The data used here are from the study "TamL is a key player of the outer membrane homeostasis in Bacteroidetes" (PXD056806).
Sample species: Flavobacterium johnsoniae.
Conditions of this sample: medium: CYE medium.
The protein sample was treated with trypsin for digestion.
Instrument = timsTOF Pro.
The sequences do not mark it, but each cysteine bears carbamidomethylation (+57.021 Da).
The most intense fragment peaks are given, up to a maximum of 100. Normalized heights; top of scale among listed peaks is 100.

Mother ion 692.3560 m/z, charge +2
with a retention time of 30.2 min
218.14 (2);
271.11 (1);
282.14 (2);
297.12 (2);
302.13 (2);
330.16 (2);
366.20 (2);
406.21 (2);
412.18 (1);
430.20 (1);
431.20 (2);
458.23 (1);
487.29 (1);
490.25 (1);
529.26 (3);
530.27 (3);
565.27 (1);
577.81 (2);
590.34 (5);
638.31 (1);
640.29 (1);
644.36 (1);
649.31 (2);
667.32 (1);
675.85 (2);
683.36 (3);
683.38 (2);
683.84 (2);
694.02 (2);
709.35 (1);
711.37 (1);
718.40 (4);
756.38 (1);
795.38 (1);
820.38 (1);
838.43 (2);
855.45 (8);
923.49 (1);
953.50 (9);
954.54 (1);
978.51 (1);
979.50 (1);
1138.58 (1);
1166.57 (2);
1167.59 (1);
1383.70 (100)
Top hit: AGTEAVHQIAGMAK - high
PTMs: none | Theoretical neutral mass: 1382.6976 Da | Precursor error: -0.1 ppm | Matched intensity: 20% | Cleavages seen: 7 of 13
Annotated peaks:
y4 406.21
b5-H2O 412.18
b5 430.20
b6 529.26
y11 2+ 577.81
y6 590.34
precursor-H2O 2+ 683.36
precursor-NH3 2+ 683.84
y7 718.40
y8-NH3 838.43
y8 855.45
y9 954.54
b10 978.51
a12 1138.58
b12 1166.57